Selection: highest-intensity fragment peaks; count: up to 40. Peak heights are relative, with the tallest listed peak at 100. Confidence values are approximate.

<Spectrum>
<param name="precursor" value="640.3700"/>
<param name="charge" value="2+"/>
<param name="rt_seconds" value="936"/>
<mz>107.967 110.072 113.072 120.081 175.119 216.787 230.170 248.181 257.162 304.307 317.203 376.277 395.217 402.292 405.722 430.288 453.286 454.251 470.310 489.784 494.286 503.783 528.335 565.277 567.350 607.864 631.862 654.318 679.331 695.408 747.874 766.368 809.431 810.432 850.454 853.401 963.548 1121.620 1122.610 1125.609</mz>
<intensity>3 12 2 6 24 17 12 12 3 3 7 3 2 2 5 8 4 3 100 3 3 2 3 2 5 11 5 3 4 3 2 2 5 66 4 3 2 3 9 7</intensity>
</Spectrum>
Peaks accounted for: 175.119 (y1), 470.310 (y4), 850.454 (y7), 963.548 (y8), 317.203 (b1), 430.288 (b2), 567.350 (b3), 695.408 (b4), 810.432 (b5), 405.722 (b5²⁺), 454.251 (b6²⁺), 503.783 (b7²⁺), 257.162 (y2-NH3), 453.286 (y4-NH3), 402.292 (a2), 631.862 (p-NH3²⁺), 110.072 (imm. H), 230.170 (intact tag)
Candidates:
* [+229.1629]-SLHQDPVVR - 99%
Modifications: a TMT 6/10/11-plex tag on the N-terminus; Theoretical neutral mass: 1278.7247 Da; Mass error: +0.6 ppm; Share of listed intensity explained: 71%; Cleavages seen: 8 of 8

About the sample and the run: The sample is from Rattus norvegicus. Experimental condition: material: adenohypophysis; multiplexed conditions: negative control and GnRH (gonadorelin) treated. Proteins were subjected to digestion with trypsin. Fragment spectra were generated by HCD and measured on Q Exactive HF.